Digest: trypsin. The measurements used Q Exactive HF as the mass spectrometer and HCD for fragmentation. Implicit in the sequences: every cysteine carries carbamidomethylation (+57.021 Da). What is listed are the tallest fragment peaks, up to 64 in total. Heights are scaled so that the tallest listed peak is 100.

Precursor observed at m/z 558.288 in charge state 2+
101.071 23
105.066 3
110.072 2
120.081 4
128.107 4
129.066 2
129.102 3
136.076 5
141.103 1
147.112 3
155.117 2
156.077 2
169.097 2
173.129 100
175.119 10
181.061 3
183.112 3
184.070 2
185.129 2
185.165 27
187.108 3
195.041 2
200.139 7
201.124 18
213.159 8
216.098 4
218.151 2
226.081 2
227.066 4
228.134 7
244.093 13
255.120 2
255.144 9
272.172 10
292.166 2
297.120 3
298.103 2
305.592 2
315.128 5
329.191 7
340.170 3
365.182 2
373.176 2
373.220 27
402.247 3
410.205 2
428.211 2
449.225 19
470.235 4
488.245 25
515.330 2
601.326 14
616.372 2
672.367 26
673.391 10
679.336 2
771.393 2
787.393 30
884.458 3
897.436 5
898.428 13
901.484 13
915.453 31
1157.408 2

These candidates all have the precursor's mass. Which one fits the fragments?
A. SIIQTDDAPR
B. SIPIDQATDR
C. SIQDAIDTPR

SIQDAIDTPR, listed as C. Tally of matched b and y ions: 4 for A, 3 for B and 9 for C.

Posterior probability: 99%
Identified fragments:
y1	175.119
y2	272.172
y3	373.220
y4	488.245
y5	601.326
y6	672.367
y7	787.393
y8	915.453
b2	201.124
y2-17	255.144
y4-18	470.235
y5-18^2+	292.166
y8-18	897.436
y8-17	898.428
y8-18^2+	449.225
b2-18	183.112
a2	173.129
internal AI	185.129
internal QD-28	216.098
internal QD	244.093
internal QDA	315.128
internal IQDA	428.211
Imm-Q	101.071